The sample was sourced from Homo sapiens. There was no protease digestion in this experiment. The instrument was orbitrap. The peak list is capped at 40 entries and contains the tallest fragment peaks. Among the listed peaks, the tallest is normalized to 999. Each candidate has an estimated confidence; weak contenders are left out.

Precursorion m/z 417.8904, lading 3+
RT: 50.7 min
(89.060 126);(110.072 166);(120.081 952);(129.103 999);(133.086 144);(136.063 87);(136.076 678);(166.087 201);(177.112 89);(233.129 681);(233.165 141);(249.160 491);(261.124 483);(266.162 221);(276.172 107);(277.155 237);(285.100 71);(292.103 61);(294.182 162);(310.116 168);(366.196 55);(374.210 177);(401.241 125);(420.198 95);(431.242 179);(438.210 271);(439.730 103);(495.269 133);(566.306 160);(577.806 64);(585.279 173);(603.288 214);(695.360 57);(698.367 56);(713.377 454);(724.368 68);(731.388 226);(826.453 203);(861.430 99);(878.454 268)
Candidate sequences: {"PYLFKGDHKF": 0.99}
Formula: C62H86N14O14; Calculated mass: 1250.6448 Da; Mass error: +3.7 ppm; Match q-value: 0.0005; Protein match: UDP-glucose:glycoprotein glucosyltransferase 2 (UGGT2, Q9NYU1); Organism: Homo sapiens; Neutral mass: 1250.649 Da
Fragment matches:
(89.060 126) "?";(110.072 166) "imm H";(120.081 952) "imm F";(129.103 999) "?";(133.086 144) "?";(136.063 87) "?";(136.076 678) "imm Y";(166.087 201) "y1";(177.112 89) "?";(233.129 681) "a2";(233.165 141) "?";(249.160 491) "?";(261.124 483) "b2";(266.162 221) "int(HK)";(276.172 107) "y2-H2O";(277.155 237) "y2-NH3";(285.100 71) "?";(292.103 61) "?";(294.182 162) "y2";(310.116 168) "int(GDH)";(366.196 55) "y6(2+)";(374.210 177) "b3";(401.241 125) "?";(420.198 95) "?";(431.242 179) "y3";(438.210 271) "int(KGDH)";(439.730 103) "y7(2+)";(495.269 133) "?";(566.306 160) "?";(577.806 64) "y9(2+)";(585.279 173) "y5-H2O";(603.288 214) "y5";(695.360 57) "?";(698.367 56) "?";(713.377 454) "y6-H2O";(724.368 68) "?";(731.388 226) "y6";(826.453 203) "?";(861.430 99) "y7-NH3";(878.454 268) "y7"